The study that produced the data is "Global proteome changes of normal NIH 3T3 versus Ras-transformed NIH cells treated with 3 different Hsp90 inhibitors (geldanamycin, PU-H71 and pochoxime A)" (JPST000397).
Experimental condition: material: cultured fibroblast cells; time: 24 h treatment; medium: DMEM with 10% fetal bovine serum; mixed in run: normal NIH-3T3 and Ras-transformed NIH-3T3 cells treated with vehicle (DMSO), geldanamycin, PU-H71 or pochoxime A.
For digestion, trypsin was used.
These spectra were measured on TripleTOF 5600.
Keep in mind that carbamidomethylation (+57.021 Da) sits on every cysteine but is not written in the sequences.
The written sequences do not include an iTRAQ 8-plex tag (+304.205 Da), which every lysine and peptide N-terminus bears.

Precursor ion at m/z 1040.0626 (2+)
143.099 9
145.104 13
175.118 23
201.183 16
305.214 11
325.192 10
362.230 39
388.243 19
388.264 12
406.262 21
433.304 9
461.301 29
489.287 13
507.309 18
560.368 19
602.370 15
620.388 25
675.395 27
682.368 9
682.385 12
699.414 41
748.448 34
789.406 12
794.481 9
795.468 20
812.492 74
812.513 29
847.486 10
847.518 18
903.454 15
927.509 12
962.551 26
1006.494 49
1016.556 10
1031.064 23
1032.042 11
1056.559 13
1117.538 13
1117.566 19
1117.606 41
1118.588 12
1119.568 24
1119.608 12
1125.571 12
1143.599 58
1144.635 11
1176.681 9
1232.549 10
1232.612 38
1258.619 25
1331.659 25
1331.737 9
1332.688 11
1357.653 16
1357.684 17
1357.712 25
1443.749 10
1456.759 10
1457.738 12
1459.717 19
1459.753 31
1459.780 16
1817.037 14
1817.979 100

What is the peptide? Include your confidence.
TTLQVDTLNTELAAER
Certainty: 99%

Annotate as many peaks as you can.
y_1 +R: 175.118
y_7: 789.406
y_8 +N: 903.454
y_9 +L: 1016.556
y_10 +T: 1117.566
y_11 +D: 1232.612
y_12 +V: 1331.659
y_13 +Q: 1459.753
b_1 +T: 406.262
b_2 +T: 507.309
b_3 +L: 620.388
b_4 +Q: 748.448
b_5 +V: 847.518
b_6 +D: 962.551
b_8 +TL: 1176.681
b_3-H2O: 602.370
p-H2O^2: 1031.064
tag ion: 305.214

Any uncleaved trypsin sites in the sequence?
None were missed.

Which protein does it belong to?
Myosin-10 (Myh10, Q61879), residues 1762 to 1777.